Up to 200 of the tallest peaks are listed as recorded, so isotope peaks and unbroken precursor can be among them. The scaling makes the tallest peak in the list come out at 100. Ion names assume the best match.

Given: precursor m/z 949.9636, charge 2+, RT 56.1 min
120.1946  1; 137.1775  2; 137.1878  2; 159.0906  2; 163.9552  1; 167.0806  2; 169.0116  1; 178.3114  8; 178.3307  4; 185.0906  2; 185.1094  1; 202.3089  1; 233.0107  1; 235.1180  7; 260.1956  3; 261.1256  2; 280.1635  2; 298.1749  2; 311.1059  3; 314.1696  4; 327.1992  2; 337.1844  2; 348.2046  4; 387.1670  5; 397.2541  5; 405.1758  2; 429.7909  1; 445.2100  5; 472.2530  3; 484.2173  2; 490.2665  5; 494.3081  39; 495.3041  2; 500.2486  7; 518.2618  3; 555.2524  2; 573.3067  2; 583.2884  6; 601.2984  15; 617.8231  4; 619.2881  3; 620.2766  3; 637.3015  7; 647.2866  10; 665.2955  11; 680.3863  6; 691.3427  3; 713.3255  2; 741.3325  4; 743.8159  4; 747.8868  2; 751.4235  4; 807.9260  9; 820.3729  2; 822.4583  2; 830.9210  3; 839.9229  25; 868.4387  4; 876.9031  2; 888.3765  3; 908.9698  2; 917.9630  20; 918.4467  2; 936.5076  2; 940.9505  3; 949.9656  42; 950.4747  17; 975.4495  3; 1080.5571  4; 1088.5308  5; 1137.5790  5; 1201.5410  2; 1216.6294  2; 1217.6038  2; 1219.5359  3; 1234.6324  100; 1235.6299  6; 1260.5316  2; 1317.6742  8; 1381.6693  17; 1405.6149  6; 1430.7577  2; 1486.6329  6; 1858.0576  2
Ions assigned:
- y2, 260.1956
- y3, 397.2541
- y4, 494.3081
- y5, 680.3863
- y6, 751.4235
- y7, 822.4583
- y8, 936.5076
- y10, 1080.5571
- y11, 1137.5790
- y12, 1234.6324
- y12++, 617.8231
- y13, 1381.6693
- y13++, 691.3427
- y14++, 747.8868
- y16++, 839.9229
- y17++, 868.4387
- b4, 405.1758
- b5, 518.2618
- b6, 665.2955
- b13, 1219.5359
- b14, 1405.6149
- b16++, 820.3729
- b17++, 876.9031
- y12-H2O, 1216.6294
- y12-NH3, 1217.6038
- y13-CH4SO, 1317.6742
- y14-CH4SO, 1430.7577
- y16-CH4SO++, 807.9260
- y16-H2O++, 830.9210
- b4-H2O, 387.1670
- b5-H2O, 500.2486
- b6-CH4SO, 601.2984
- b6-H2O, 647.2866
- b13-H2O, 1201.5410
- a5, 490.2665
- a6, 637.3015
- prec-CH4SO++, 917.9630
- prec-H2O++, 940.9505
- prec++, 949.9656
- PS-H2O internal, 167.0806
- PS internal, 185.0906
- PH internal, 235.1180
- LM[Oxidation] internal, 261.1256
- PSL-H2O internal, 280.1635
- PSL internal, 298.1749
- PHI internal, 348.2046
- PSLM[Oxidation] internal, 445.2100
- PGGSNA internal, 484.2173
- Imm-W, 159.0906
- prec++ 13C, 950.4747
- y12 13C, 1235.6299
Peptide: YGPSLM[Oxidation]PGGSNAAWPHIK (confident)
Modified residues: oxidation on M6
Calculated mass: 1897.9145 Da
Precursor error: -1.0 ppm
Share of listed intensity explained: 83%
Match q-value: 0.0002
Precursor neutral mass: 1897.913 Da
Order not fixed by the main ion series: P3-S4, G9-S10

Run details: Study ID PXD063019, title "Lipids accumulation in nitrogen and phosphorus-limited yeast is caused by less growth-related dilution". The study covers Yarrowia lipolytica and Rhodotorula toruloides. Sample conditions: strain: IFO0880; material: cells; method: label-free data-dependent acquisition, Orbitrap Fusion Lumos. Protease for the digest: trypsin. For these spectra the fragmentation method was HCD.